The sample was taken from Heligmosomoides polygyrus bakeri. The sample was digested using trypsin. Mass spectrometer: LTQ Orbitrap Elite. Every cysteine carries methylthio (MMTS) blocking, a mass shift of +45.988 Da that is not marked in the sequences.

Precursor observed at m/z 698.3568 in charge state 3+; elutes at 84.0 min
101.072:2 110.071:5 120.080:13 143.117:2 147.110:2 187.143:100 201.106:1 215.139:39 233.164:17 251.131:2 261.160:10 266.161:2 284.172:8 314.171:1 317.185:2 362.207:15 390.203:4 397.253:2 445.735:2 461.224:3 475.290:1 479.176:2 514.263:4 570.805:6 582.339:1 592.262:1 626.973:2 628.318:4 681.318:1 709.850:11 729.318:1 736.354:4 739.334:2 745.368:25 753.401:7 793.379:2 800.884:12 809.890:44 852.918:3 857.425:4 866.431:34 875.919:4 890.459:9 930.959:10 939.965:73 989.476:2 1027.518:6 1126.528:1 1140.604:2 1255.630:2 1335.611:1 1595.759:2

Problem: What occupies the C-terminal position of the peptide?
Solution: Lysine, i.e. K.

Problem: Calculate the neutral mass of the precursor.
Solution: That works out to 2092.049 Da: (m/z − 1.00728) × 3.

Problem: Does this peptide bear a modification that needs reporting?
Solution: None.

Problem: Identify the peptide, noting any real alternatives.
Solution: TIFLEAYDIHHGNGQLHK
Conf.: confident, 99%
Not ruled out: none found

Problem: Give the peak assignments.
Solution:
101.072,imm Q
110.071,imm H
120.080,imm F
147.110,y1
187.143,a2
215.139,b2
233.164,internal-IF-28
261.160,internal-IF
266.161,y2-18
284.172,y2
314.171,internal-LEA
362.207,b3
390.203,internal-FLE
397.253,y3
445.735,y8^2
475.290,b4
479.176,internal-EAYD
514.263,y9^2
570.805,y10^2
582.339,y5
628.318,y11^2
709.850,y12^2
745.368,y13^2
753.401,y7
800.884,y14-18^2
809.890,y14^2
857.425,y15-18^2
866.431,y15^2
890.459,y8
930.959,y16-18^2
939.965,y16^2
1027.518,y9
1140.604,y10
1255.630,y11